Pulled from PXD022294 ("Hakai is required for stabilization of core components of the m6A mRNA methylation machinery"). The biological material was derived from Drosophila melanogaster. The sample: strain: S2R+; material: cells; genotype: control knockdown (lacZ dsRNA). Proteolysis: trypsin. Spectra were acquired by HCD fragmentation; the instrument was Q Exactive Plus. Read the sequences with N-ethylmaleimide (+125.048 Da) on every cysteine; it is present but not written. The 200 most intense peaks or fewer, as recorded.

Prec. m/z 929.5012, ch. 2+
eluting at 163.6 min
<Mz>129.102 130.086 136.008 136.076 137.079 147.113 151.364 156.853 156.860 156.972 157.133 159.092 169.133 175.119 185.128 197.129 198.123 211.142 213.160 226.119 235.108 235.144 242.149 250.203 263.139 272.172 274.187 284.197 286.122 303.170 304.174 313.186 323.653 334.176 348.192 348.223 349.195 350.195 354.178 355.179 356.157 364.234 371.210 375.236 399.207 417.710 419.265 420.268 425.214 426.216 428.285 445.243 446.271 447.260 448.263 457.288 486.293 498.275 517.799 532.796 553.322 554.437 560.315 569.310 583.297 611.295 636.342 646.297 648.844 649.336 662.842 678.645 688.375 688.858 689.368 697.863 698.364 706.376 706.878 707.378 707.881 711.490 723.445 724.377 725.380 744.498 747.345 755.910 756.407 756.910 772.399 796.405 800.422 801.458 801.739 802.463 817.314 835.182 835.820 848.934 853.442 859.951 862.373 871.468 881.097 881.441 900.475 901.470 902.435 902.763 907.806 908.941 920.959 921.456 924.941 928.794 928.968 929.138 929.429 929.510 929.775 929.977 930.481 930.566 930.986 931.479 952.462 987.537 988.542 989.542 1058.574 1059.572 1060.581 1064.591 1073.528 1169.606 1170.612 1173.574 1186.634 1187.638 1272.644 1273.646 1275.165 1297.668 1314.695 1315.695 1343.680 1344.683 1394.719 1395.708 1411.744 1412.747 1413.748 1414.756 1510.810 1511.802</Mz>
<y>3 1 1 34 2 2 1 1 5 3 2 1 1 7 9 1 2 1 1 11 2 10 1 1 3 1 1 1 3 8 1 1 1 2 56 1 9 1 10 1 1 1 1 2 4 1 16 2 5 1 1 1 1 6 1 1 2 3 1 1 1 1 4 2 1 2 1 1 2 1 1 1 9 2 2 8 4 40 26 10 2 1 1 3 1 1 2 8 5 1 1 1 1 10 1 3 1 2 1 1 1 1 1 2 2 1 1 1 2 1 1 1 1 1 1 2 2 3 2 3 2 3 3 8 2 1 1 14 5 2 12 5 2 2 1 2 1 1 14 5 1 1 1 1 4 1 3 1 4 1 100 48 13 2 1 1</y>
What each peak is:
ion	m/z
immonium Y	136.076
immonium Y isotope	137.079
a2	157.133
immonium W	159.092
int(VP-CO)	169.133
y1	175.119
b2	185.128
int(VP)	197.129
int(PQ-CO)	198.123
int(PQ)	226.119
int(AY)	235.108
int(YV-CO)	235.144
int(IQ)	242.149
int(YV)	263.139
y2	274.187
int(AYV)	334.176
b3	348.192
b3 isotope	349.195
int(PQQ)	354.178
int(PQQ) isotope	355.179
int(AWI)	371.210
y3	375.236
a4	419.265
a4 isotope	420.268
int(PQQA)	425.214
int(PQQA) isotope	426.216
y4	446.271
b4	447.260
b4 isotope	448.263
y5	560.315
int(PQQAW)	611.295
y11-H2O++	648.844
y11-NH3++	649.336
y6	688.375
y12-NH3++	697.863
y12-NH3++ isotope	698.364
y12++	706.376
y12++ isotope	706.878
y12++ 2nd isotope	707.378
y12++ 3rd isotope	707.881
int(PQQAWI)	724.377
int(PQQAWI) isotope	725.380
y13++	755.910
y13++ isotope	756.407
y13++ 2nd isotope	756.910
y7	801.458
y7 isotope	802.463
b8	871.468
y8	987.537
y8 isotope	988.542
y8 2nd isotope	989.542
y9	1058.574
y9 isotope	1059.572
y9 2nd isotope	1060.581
y10-NH3	1169.606
y10-NH3 isotope	1170.612
y10	1186.634
y10 isotope	1187.638
y11-NH3	1297.668
y11	1314.695
y11 isotope	1315.695
b12-H2O	1394.719
y12	1411.744
y12 isotope	1412.747
y12 2nd isotope	1413.748
y12 3rd isotope	1414.756
y13	1510.810
y13 isotope	1511.802
What it could be: {"LAYVPQQAWIQNATVR": "near certain"}
Modifications: none
Formula: C85H132N24O23
Theoretical neutral mass: 1856.9897 Da
Error: -1.0 ppm
Matched intensity: 81%
Bond coverage: 14 of 15
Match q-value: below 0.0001
Organism: Drosophila melanogaster
Order not fixed by the main ion series: L1-A2